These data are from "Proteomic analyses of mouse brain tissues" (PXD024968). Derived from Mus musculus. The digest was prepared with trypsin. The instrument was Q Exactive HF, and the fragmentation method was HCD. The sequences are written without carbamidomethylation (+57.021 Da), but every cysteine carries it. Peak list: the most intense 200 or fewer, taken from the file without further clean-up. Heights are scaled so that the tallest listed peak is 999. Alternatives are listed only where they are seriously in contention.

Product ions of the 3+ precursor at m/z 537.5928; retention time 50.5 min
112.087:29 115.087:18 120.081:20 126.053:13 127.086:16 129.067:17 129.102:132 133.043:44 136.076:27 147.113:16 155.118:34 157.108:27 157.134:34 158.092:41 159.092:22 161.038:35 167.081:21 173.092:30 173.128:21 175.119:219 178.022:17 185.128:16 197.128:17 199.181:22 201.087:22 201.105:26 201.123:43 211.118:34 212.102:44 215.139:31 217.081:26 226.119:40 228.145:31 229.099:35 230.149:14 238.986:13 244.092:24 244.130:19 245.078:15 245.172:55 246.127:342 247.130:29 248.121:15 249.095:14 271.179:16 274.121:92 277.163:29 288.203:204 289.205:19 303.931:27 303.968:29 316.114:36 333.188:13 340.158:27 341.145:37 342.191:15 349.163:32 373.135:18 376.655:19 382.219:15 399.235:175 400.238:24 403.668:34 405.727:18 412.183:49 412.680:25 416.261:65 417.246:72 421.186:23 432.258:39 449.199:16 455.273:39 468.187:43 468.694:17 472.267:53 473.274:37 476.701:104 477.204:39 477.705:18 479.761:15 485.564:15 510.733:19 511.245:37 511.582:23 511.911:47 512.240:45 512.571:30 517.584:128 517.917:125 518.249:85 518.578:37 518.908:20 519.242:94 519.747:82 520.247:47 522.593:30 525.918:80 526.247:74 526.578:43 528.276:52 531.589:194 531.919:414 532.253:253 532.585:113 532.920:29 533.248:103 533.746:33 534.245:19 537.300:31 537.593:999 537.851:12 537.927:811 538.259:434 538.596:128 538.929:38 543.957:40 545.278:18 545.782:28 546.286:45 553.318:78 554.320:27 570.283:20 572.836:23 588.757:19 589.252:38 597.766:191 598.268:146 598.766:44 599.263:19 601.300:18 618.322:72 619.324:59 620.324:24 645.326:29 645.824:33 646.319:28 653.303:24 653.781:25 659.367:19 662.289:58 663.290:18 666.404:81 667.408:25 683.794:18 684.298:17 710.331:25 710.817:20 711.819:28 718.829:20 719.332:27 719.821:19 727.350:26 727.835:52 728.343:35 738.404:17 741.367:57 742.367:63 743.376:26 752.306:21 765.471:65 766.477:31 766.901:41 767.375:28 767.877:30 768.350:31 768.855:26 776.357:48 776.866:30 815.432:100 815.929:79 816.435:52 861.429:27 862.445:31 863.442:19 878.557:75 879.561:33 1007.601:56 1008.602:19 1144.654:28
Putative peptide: unassigned
Precursor neutral mass: 1609.757 Da